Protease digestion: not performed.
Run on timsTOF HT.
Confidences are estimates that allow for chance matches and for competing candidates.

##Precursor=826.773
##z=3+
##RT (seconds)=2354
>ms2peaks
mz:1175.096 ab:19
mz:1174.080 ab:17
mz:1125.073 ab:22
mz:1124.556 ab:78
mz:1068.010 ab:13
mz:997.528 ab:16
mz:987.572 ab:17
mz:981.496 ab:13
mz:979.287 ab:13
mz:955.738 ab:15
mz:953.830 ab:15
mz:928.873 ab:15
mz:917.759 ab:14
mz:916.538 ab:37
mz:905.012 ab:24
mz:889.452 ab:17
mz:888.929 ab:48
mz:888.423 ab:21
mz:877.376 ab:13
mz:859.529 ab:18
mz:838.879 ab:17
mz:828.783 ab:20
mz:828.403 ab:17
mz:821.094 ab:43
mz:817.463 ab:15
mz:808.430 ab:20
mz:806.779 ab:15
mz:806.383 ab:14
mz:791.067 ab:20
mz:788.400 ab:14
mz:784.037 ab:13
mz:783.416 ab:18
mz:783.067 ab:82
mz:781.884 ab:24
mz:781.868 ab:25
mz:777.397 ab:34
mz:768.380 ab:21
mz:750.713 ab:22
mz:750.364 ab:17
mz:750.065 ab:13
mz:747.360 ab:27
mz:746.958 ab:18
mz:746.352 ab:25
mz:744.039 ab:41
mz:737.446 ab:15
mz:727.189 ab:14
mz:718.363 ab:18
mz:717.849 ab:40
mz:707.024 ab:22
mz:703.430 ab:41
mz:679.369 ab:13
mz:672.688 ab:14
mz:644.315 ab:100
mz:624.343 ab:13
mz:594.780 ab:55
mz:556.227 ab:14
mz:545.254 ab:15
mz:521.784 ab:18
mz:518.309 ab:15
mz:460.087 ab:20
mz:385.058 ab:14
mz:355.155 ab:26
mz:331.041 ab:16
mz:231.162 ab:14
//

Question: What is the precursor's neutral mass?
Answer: M = (m/z − 1.00728) × 3 = 2477.297 Da.

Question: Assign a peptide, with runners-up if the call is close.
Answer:
  PEQSNDYRVVVFGAGGVGKSSLVL: secure, 99%

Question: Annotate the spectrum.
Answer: b3 (355.155) | y5 (518.309) | b9++ (545.254) | b5 (556.227) | b10++ (594.780) | b11++ (644.315) | y7 (703.430) | b12++ (717.849) | b13++ (746.352) | b14++ (781.884) | parent-NH3+++ (821.094) | b16++ (838.879) | y9 (859.529) | b17++ (888.423) | y10 (916.538) | y11 (987.572) | b21++ (1068.010) | b22++ (1124.556) | b23++ (1174.080)

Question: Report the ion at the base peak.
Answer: It is b11++ at m/z 644.315: the first 11 residues (PEQSNDYRVVV), charge 2+.

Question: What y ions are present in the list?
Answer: y5, y7, y9, y10 and y11.

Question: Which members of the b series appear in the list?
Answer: b3, b5, b9, b10, b11, b12, b13, b14, b16, b17, b21, b22 and b23.